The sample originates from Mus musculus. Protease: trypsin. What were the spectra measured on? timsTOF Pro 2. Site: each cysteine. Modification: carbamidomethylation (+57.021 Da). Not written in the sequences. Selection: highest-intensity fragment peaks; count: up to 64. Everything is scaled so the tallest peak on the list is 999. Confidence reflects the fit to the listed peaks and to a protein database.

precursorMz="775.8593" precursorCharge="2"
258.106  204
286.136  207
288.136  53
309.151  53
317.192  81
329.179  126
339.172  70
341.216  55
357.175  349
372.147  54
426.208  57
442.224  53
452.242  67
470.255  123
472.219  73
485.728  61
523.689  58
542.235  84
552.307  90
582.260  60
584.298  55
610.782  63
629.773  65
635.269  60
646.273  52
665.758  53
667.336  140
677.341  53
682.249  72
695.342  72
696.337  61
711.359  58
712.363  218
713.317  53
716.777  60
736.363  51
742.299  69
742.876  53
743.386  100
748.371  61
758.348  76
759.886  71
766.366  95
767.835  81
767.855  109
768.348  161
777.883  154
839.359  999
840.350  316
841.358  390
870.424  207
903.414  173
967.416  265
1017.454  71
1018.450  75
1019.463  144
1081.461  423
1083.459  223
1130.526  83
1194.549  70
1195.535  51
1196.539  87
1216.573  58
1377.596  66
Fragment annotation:
  317.192 y3
  742.299 y6
  839.359 y7
  967.416 y8
  1081.461 y9
  1194.549 y10
  258.106 b3
  357.175 b4
  470.255 b5
  584.298 b6
  712.363 b7
  903.414 y8-64
  1017.454 y9-64
  339.172 b4-18
  452.242 b5-18
  695.342 b7-17
  329.179 a4
  1018.450 y9-64 isotope
Best hit: AGEVINQPMM(ox)M(ox)AAR
Confidence: very low
Competing matches: AGEVINQPM(ox)MM(ox)AAR - very low; AGEVINQPM(ox)M(ox)MAAR - very low
The site of the modification is ambiguous.
Source protein: Vinculin (Vcl, Q64727) | Position in protein: 890-903 | Species: Mus musculus | Precursor neutral mass: 1549.704 Da